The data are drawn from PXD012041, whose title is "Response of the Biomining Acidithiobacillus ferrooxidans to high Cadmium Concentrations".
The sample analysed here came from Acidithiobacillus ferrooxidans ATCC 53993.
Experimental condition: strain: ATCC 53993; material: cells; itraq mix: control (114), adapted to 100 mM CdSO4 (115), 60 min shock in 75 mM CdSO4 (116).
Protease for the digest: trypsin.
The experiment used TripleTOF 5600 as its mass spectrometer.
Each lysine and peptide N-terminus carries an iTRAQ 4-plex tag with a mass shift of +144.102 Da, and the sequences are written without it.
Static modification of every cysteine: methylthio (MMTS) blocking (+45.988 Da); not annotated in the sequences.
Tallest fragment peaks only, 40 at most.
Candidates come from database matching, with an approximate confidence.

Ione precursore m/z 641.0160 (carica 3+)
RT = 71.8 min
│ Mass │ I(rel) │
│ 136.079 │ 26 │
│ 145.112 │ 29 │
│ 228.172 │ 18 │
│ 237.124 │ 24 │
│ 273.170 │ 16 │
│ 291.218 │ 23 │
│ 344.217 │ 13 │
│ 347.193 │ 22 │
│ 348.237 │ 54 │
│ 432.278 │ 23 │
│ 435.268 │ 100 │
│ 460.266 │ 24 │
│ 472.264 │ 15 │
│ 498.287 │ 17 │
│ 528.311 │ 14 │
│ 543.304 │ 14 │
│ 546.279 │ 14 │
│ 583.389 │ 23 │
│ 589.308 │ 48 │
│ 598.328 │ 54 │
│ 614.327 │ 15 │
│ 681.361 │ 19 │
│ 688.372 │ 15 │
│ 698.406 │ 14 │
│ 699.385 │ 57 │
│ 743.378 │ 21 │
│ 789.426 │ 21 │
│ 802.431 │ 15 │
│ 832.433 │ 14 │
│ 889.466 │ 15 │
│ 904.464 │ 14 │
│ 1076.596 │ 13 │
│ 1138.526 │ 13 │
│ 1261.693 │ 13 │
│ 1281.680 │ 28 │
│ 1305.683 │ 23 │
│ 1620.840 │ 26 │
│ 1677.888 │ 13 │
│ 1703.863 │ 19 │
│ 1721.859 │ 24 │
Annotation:
- y10, 1305.683
- b1 +Q, 273.170
- b5-H2O, 699.385
Best match: QVMLTEEGIEKAER (0.60) or anything else (0.40)
Observed mass: 1920.026 Da